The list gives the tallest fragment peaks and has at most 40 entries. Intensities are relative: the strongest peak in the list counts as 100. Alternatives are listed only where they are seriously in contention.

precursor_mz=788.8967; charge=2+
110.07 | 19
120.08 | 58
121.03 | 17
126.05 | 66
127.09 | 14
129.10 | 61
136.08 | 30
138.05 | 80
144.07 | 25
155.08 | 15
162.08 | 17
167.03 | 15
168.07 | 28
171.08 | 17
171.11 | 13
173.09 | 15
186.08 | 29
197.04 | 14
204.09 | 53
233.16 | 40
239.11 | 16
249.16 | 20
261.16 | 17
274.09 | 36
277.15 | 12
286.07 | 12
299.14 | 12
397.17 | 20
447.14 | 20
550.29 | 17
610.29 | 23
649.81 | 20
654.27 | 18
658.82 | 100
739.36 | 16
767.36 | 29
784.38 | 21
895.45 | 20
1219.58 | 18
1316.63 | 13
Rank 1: IFPPSDEQLKSGTAS
How sure: 60%
What each peak is:
* 120.08 = immonium F
* 233.16 = a2
* 261.16 = b2
* 397.17 = PPSD internal
* 550.29 = y6
* 610.29 = y12²⁺
* 649.81 = y13-H2O²⁺
* 654.27 = PPSDEQ internal
* 658.82 = y13²⁺
* 1219.58 = y12
* 1316.63 = y13

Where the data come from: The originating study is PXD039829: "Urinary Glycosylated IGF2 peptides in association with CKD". Organism: Homo sapiens. Recorded for this sample: material: urine; method: CE-MS/MS, Orbitrap Velos, positive mode, HCD. Peptides analyzed as is, no protease digest.